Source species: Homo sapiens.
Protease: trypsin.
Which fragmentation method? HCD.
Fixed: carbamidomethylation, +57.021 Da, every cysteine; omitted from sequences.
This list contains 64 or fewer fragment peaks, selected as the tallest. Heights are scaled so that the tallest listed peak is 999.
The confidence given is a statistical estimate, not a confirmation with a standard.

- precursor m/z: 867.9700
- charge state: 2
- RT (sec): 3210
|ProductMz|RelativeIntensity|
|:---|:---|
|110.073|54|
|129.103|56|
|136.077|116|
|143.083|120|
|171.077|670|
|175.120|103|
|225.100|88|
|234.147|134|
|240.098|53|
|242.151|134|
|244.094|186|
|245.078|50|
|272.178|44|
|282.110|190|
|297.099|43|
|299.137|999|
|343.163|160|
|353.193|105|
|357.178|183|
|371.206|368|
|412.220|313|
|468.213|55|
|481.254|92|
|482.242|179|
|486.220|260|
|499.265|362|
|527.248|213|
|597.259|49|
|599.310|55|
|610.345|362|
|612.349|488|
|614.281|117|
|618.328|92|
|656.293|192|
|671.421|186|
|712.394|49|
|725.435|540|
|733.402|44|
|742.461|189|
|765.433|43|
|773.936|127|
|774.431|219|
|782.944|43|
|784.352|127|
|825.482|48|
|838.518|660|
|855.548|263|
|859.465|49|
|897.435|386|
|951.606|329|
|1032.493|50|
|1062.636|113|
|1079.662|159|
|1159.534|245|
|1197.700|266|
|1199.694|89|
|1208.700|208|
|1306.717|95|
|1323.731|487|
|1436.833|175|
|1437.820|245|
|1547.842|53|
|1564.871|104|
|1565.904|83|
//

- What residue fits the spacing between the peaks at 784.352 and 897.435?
  That is a gap of 113.083, so it matches leucine or isoleucine (L/I) (residue mass 113.084).

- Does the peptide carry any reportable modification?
  Yes, this peptide carries acetylation on the N-terminus.

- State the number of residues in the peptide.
  Residue count: 14.

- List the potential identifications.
  [Acetyl]-QQLDEQILLLQHSK
Probability correct: 90%
Next best: none

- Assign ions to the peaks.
  immonium H 110.073
y1-H2O 129.103
a1 143.083
b1 171.077
int. HS 225.100
y2 234.147
int. QL 242.151
int. DE 245.078
b2-NH3 282.110
b2 299.137
y3-H2O 353.193
int. QLD 357.178
y3 371.206
b3 412.220
y4-H2O 481.254
y4-NH3 482.242
int. QLDE 486.220
y4 499.265
b4 527.248
y5 612.349
b5 656.293
y6 725.435
y13-H2O²⁺ 773.936
y13-NH3²⁺ 774.431
y13²⁺ 782.944
b6 784.352
y7 838.518
precursor-NH3²⁺ 859.465
b7 897.435
y8 951.606
y9-NH3 1062.636
y9 1079.662
y10 1208.700
y11-NH3 1306.717
y11 1323.731
y13-NH3 1547.842
y13 1564.871

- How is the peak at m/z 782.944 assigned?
  The m/z 782.944 peak is y13²⁺, meaning the last 13 residues (QLDEQILLLQHSK), charge 2+.